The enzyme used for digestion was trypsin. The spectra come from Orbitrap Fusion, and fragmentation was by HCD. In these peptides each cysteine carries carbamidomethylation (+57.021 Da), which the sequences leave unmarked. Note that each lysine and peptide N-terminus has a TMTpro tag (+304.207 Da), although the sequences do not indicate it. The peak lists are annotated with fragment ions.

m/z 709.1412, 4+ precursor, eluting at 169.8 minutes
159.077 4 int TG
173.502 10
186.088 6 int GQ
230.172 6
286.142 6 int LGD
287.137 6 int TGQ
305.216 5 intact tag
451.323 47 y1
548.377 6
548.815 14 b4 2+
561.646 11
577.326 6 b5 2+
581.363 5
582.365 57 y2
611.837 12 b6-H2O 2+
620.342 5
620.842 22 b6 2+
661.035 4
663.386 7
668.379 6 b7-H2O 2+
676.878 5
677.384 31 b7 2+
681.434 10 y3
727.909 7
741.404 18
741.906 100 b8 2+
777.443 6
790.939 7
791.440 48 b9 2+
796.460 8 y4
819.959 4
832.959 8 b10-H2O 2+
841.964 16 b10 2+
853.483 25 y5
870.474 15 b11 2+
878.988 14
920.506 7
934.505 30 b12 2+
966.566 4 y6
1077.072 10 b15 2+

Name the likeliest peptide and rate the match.
#1 EDKDGSLEVTGQLGDVMK (confident)

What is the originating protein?
Lon protease homolog, mitochondrial (Lonp1, Q8CGK3), residues 783 to 800.

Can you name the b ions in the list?
b4, b5, b6, b7, b8, b9, b10, b11, b12 and b15.

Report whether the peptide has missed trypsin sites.
1; cleavage was missed after K3.

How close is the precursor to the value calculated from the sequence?
-0.1 ppm, based on a calculated m/z of 709.1413.